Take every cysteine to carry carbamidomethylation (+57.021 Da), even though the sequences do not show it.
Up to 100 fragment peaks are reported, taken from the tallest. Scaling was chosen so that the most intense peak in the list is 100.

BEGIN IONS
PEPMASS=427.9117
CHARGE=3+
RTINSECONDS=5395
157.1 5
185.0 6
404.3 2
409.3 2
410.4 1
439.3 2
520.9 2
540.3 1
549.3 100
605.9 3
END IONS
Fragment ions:
- a2, 157.1
- y9++ or b10++, 549.3
- y10++, 605.9
Peptide candidates:
#1 ALGYVETLLHR(+10.01): very strong, 99%
Theoretical neutral mass: 1280.7116 Da
Precursor error: +1.3 ppm
Explained intensity: 88%
Order not shown by the fragments: L2-R11

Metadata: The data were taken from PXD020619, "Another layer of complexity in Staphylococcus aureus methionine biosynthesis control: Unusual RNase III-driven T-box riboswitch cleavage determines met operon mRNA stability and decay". Origin (species): Staphylococcus aureus subsp. aureus str. Newman. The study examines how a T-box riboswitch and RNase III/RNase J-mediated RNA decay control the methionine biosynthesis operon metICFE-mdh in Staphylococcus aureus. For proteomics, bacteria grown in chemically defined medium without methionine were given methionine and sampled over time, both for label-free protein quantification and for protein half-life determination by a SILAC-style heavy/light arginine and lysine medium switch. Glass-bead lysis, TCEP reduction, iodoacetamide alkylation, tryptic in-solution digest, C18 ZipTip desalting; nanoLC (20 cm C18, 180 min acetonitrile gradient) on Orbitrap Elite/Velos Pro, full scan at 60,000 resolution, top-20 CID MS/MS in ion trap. Peptides were generated by digestion with trypsin. Fragmentation: CID. Fragment m/z values are accurate only to about 0.5.